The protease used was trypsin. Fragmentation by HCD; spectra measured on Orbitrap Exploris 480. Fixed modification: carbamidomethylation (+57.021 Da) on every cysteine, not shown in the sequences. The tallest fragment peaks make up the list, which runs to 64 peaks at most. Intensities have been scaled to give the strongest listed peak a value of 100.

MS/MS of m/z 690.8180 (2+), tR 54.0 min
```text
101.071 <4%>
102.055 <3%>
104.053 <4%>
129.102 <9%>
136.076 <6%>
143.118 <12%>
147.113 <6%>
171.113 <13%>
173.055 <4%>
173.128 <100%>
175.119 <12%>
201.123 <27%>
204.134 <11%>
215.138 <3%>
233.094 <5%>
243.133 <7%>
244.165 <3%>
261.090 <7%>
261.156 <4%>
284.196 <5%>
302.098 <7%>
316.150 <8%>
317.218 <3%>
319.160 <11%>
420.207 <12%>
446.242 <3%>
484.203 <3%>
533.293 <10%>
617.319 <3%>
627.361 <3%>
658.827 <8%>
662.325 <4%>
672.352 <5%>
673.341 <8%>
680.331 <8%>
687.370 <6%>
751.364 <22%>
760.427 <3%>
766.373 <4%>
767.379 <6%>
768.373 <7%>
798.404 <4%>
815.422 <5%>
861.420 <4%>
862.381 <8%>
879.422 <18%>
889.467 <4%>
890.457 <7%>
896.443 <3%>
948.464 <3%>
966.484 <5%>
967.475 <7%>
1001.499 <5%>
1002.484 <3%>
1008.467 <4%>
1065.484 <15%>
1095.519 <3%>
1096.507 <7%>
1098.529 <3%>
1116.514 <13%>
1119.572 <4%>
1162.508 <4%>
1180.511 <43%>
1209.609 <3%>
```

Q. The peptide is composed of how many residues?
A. The peptide is 13 residues long.

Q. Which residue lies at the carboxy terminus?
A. Lysine, K.

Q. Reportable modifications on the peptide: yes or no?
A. Yes, specifically oxidation on M8.

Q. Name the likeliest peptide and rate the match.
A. SIDGEQAM[Oxidation]LTDGK
P(correct): 99%

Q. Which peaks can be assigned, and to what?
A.
101.071 → imm Q
102.055 → imm E
104.053 → imm M
129.102 → y1-H2O
147.113 → y1
173.055 → int(DG)
173.128 → a2
201.123 → b2
204.134 → y2
215.138 → int(LT)
302.098 → int(DGE)
316.150 → b3
319.160 → y3
420.207 → y4
484.203 → b5-H2O
533.293 → y5
680.331 → y6
687.370 → y7-CH4SO
751.364 → y7
815.422 → y8-CH4SO
879.422 → y8
1008.467 → y9
1065.484 → y10
1116.514 → y11-CH4SO
1162.508 → y11-H2O
1180.511 → y11

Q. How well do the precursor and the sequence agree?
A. Against the calculated m/z of 690.8192, the error is -1.7 ppm.

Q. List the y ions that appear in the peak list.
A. y1, y2, y3, y4, y5, y6, y7, y8, y9, y10 and y11.

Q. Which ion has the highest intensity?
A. That's a2 at m/z 173.128, in other words the first 2 residues (SI), charge 1+, minus CO.